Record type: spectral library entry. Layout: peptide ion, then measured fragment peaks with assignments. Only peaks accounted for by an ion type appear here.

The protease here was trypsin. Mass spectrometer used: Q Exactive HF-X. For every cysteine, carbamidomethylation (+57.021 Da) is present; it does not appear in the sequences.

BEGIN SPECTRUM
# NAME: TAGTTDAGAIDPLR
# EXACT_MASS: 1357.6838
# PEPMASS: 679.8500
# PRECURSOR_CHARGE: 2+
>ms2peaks
131.081 513 "internal-GT-CO"; 141.065 455 "internal-GT-H2O"; 145.096 4601 "a2"; 155.081 484 "b2-H2O"; 159.076 1414 "internal-GT"
173.091 3593 "b2"; 175.118 3095 "y1"; 212.103 761 "b3-H2O"; 217.081 657 "internal-TD"; 230.112 1999 "b3"
303.166 524 "a4"; 313.149 1180 "b4-H2O"; 331.161 794 "b4"; 368.230 708 "y3-NH3"; 385.253 10000 "y3"
500.280 1605 "y4"; 613.364 1406 "y5"; 684.403 1160 "y6"; 741.420 5606 "y7"; 812.457 4325 "y8"
927.484 3800 "y9"; 1028.531 3772 "y10"; 1129.576 850 "y11"; 1186.595 2331 "y12"
END SPECTRUM
Assignment confidence: 99%